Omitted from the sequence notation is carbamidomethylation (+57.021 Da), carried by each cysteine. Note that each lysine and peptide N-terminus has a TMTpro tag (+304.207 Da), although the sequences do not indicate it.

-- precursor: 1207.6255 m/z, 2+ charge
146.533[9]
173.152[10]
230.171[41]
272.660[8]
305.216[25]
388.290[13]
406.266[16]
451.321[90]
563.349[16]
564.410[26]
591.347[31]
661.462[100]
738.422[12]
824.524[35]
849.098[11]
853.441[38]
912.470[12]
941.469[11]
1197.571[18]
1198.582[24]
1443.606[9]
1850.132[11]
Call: TGQFDSQEYTEYPLK (prob. 99%)
Modifications: only the fixed ones; Elemental formula: C97[13C]14H166N20[15N]4O35; Calculated mass: 2413.2299 Da; Error: +2.7 ppm; Share of listed intensity explained: 78%; Backbone bonds with an ion: 9 of 14; Source protein: MAM domain-containing glycosylphosphatidylinositol anchor protein 2 (Mdga2, P60755); Precursor neutral mass: 2413.236 Da
Fragment ions: 305.216: whole tag, 406.266: b1, 451.321: y1, 563.349: a3, 564.410: y2, 591.347: b3, 661.462: y3, 738.422: b4, 824.524: y4, 853.441: b5, 912.470: y12(2+), 1197.571: b8, 1198.582: b8 isotope

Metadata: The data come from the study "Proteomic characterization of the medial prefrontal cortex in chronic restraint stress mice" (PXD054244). Species: Mus musculus. Recorded for this sample: material: medial prefrontal cortex. Proteins were proteolysed with trypsin. MS/MS acquired on Orbitrap Fusion Lumos.